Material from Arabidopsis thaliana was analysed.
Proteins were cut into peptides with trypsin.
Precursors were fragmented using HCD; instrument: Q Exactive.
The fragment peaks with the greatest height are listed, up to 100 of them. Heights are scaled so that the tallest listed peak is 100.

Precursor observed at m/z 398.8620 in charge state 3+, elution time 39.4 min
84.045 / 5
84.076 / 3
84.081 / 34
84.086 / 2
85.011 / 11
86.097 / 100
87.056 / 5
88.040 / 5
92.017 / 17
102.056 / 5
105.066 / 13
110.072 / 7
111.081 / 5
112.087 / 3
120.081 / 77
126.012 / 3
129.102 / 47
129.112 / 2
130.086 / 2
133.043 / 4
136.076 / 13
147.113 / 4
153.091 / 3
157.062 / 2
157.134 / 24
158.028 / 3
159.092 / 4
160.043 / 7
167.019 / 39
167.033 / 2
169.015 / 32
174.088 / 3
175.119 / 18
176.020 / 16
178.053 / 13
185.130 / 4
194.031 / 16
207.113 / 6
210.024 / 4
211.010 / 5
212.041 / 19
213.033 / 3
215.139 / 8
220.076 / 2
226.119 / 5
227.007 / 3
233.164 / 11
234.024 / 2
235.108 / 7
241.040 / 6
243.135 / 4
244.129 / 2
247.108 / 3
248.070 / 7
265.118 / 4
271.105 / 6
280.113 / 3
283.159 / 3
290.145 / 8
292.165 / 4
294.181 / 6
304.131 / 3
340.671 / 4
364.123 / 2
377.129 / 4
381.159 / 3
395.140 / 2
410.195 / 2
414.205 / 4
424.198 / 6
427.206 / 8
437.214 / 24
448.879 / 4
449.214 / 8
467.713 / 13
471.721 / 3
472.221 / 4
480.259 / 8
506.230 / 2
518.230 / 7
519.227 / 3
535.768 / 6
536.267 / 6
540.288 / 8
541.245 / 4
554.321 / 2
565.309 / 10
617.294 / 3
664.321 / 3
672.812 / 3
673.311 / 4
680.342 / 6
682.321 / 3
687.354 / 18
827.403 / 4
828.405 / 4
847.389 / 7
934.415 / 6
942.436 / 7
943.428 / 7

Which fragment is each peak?
y2	271.105
y3	427.206
y4	540.288
y5	687.354
y6	847.389
y6²⁺	424.198
y7	934.415
y7²⁺	467.713
y8²⁺	541.245
a2	233.164
int FSC(cam)-H2O	377.129
int FSC(cam)	395.140
int FIRH	554.321
imm. L/I	86.097
imm. D	88.040
imm. H	110.072
imm. R-NH3	112.087
imm. F	120.081
imm. R	129.112
imm. C(cam)	133.043

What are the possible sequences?
LFSC(cam)FIRHD
Conf.: 99%